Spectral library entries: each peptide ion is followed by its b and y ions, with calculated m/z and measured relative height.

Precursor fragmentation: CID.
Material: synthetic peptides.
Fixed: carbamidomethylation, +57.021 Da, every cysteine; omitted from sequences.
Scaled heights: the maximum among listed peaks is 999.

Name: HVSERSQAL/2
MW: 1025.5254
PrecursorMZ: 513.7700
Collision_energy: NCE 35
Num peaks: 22
203.139 6 y2
227.108 1 b4^2
237.135 398 b2
305.159 4 b5^2
324.167 11 b3
331.198 3 y3
348.675 1 b6^2
352.190 1 y6^2
395.706 1 y7^2
412.704 118 b7^2
418.230 6 y4
445.241 3 y8^2
448.223 251 b8^2
453.209 21 b4
574.331 25 y5
609.310 14 b5
696.342 7 b6
703.373 51 y6
790.405 999 y7
824.401 11 b7
889.474 184 y8
895.438 7 b8

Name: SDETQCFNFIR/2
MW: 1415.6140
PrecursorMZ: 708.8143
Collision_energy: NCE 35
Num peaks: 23
203.066 17 b2
288.203 178 y2
332.109 87 b3
428.710 7 y6^2
433.157 122 b4
435.271 379 y3
492.740 32 y7^2
543.263 268 y8^2
549.314 519 y4
561.215 192 b5
607.785 175 y9^2
665.298 45 y10^2
696.383 501 y5
721.246 87 b6
856.413 999 y6
868.314 164 b7
982.357 156 b8
984.472 447 y7
1085.520 282 y8
1129.426 158 b9
1214.562 30 y9
1242.510 198 b10
1329.589 1 y10

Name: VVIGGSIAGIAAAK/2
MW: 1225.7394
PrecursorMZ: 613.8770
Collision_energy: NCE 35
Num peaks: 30
199.144 83 b2
218.150 18 y2
289.187 55 y3
301.187 1 y7^2
312.228 50 b3
360.224 107 y4
369.250 36 b4
401.245 3 y9^2
426.271 26 b5
429.756 2 y10^2
458.267 3 y11^2
473.308 33 y5
513.303 45 b6
514.809 999 y12^2
530.330 288 y6
564.343 35 y13^2
601.367 211 y7
626.387 47 b7
697.424 131 b8
714.451 123 y8
754.446 23 b9
801.483 88 y9
858.504 192 y10
867.530 58 b10
915.526 456 y11
938.567 67 b11
1009.604 35 b12
1028.610 410 y12
1080.641 28 b13
1127.678 4 y13

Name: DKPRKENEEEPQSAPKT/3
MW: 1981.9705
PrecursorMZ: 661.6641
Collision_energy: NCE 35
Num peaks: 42
208.629 3 y4^2
244.129 27 b2
248.160 12 y2
249.145 4 b4^2
252.145 1 y5^2
313.193 19 b5^2
316.174 7 y6^2
341.182 6 b3
345.213 149 y3
364.701 29 y7^2
377.714 12 b6^2
416.250 21 y4
497.283 23 b4
499.257 48 b8^2
503.282 40 y5
563.778 56 b9^2
615.286 40 y11^2
625.378 51 b5
628.299 368 b10^2
631.341 28 y6
676.826 30 b11^2
679.807 13 y12^2
728.394 261 y7
740.855 42 b12^2
743.855 10 y13^2
754.421 38 b6
784.371 61 b13^2
819.890 999 b14^2
821.905 39 y14^2
857.436 70 y8
868.416 61 b15^2
868.464 61 b7
870.432 446 y15^2
932.463 66 b16^2
934.479 9 y16^2
986.479 45 y9
997.506 1 b8
1115.521 12 y10
1126.549 7 b9
1229.564 4 y11
1255.591 25 b10
1638.772 6 b14

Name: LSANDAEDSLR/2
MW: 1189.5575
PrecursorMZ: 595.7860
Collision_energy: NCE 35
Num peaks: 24
175.119 50 y1
201.123 123 b2
272.160 28 b3
288.203 63 y2
310.156 21 y5^2
375.235 353 y3
386.203 121 b4
403.188 23 y7^2
460.209 152 y8^2
490.262 597 y4
495.728 305 y9^2
501.230 387 b5
539.244 380 y10^2
572.267 101 b6
619.305 861 y5
690.342 999 y6
701.310 109 b7
805.369 651 y7
816.337 216 b8
903.369 30 b9
919.412 707 y8
990.449 740 y9
1016.453 44 b10
1077.481 260 y10

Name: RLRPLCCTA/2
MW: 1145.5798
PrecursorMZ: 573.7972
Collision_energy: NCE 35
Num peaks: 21
191.103 39 y2
262.177 50 b4^2
270.192 106 b2
318.719 78 b5^2
351.133 48 y3
398.734 177 b6^2
426.294 294 b3
439.205 81 y7^2
478.749 401 b7^2
495.747 124 y8^2
511.164 455 y4
523.346 114 b4
529.273 999 b8^2
624.248 34 y5
636.430 90 b5
721.301 576 y6
796.461 7 b6
877.402 118 y7
956.492 14 b7
990.486 161 y8
1057.539 6 b8

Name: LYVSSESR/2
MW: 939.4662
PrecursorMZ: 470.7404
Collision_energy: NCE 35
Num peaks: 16
175.119 7 y1
262.151 34 y2
277.155 510 b2
283.132 1 y5^2
332.667 22 y6^2
376.223 189 b3
391.194 37 y3
414.198 12 y7^2
463.255 14 b4
478.226 77 y4
550.287 10 b5
565.258 475 y5
664.326 999 y6
679.330 15 b6
766.362 6 b7
827.389 40 y7

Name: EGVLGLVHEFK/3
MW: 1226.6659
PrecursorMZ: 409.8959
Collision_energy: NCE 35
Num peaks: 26
147.113 5 y1
187.071 17 b2
280.645 31 y4^2
286.140 13 b3
294.181 53 y2
330.179 25 y5^2
386.721 23 y6^2
399.224 5 b4
403.232 34 b8^2
415.232 115 y7^2
423.224 9 y3
456.245 6 b5
467.753 57 b9^2
471.774 999 y8^2
521.308 69 y9^2
541.287 9 b10^2
549.819 269 y10^2
560.283 42 y4
569.329 18 b6
659.351 20 y5
668.398 4 b7
772.435 1 y6
805.457 4 b8
829.457 4 y7
934.499 1 b9
942.541 2 y8

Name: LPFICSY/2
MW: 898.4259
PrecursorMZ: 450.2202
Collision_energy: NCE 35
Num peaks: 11
182.081 214 y1
211.144 252 b2
269.113 392 y2
358.213 221 b3
429.144 999 y3
471.297 665 b4
542.228 119 y4
631.327 290 b5
689.296 267 y5
718.359 342 b6
786.349 228 y6

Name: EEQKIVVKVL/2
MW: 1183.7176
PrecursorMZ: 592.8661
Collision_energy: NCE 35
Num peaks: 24
231.170 307 y2
259.092 44 b2
279.205 1 y5^2
314.669 1 b5^2
359.265 387 y3
364.203 4 b6^2
387.151 43 b3
399.794 21 y7^2
458.334 224 y4
463.823 225 y8^2
477.785 94 b8^2
515.246 52 b4
527.319 999 b9^2
528.345 363 y9^2
557.402 273 y5
628.330 145 b5
670.486 204 y6
727.398 224 b6
798.581 149 y7
826.467 507 b7
926.640 87 y8
954.562 388 b8
1053.630 20 b9
1055.682 2 y9